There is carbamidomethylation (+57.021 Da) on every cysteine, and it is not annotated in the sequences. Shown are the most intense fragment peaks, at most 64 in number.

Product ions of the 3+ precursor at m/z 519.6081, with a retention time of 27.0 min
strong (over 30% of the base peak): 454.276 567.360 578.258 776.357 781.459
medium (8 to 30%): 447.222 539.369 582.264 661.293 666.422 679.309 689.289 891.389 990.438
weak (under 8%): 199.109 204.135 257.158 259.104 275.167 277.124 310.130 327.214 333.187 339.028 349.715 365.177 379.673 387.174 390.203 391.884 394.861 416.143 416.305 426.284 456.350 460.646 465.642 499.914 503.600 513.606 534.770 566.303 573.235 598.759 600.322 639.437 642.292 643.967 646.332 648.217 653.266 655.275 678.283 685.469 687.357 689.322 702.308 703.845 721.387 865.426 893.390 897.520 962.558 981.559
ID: RPTVIVDPTMGDAGK, probability 99%
PTMs: none | Molecular formula: C66H113N19O22S | Explained intensity: 71% | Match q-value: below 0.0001 | Source protein: pyridoxal kinase (CCNA_00256, A0A0H3C5I0) | Protein's organism: Caulobacter vibrioides | Measured neutral mass: 1555.802 Da
Fragment matches:
y2 204.135
y3 275.167
y4 390.203
y5 447.222
y6 578.258
y7 679.309
y8 776.357
y9 891.389
y10 990.438
b4 454.276
b5 567.360
b6 666.422
b7 781.459
y7-H2O 661.293
y8-H2O++ 379.673
a3 327.214
a4 426.284
a5 539.369
precursor-H2O+++ 513.606
int(PT) 199.109
int(PTMGDA) 573.235

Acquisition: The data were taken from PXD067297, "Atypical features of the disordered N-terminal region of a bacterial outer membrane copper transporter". The sample was obtained from Caulobacter vibrioides NA1000. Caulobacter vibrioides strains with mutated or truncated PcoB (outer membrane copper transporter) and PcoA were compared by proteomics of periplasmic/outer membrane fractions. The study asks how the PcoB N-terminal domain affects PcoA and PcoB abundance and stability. Digestion protease: trypsin. MS instrument: timsTOF Pro.